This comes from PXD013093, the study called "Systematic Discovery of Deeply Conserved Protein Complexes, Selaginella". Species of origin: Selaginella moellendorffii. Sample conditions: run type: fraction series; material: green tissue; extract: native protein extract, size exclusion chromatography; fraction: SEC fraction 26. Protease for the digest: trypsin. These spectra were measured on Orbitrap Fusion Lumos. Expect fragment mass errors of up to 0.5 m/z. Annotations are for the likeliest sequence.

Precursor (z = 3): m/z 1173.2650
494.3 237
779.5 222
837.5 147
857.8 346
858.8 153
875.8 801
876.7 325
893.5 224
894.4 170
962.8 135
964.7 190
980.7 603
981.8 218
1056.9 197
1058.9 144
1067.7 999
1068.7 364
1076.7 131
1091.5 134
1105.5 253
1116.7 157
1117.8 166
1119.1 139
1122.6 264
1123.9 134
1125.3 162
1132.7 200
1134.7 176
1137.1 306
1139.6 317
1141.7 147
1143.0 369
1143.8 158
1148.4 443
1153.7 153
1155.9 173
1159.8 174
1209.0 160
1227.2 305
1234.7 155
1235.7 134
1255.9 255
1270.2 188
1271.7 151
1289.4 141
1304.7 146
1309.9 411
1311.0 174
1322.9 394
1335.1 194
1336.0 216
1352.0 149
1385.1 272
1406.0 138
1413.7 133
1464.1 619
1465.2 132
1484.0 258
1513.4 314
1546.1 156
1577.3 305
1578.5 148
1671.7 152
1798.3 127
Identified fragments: 494.3 -> y4 | 779.5 -> y7 +DAV | 893.5 -> y8 +N | 980.7 -> y9 +S | 1067.7 -> y10 +S | 1309.9 -> y12 +EI | 875.8 -> b9 | 1143.0 -> b12 +PGI | 1255.9 -> b13 +L | 1385.1 -> b14 +E | 1484.0 -> b15 +V | 1105.5 -> b22++ | 1577.3 -> b31++ | 1058.9 -> y20-H2O++ | 876.7 -> b9 M+1 | 981.8 -> y9 M+1 | 1068.7 -> y10 M+1 | 1143.8 -> b12 M+1 | 1311.0 -> y12 M+1
Proposed peptides:
* IQGMGAGFIPGILEVGILDEVVEISSNDAVEM(ox)AK - 90%
Modifications: oxidation on M32 | Chemical formula: C154H253N37O52S2 | Calculated monoisotopic mass: 3516.7732 Da | Mass error: -0.0 ppm | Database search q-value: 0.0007 | Neutral mass: 3516.773 Da | Order not fixed by the main ion series: I1-I9, P10-I12, G16-V22, E23-I24, D28-V30, M32-K34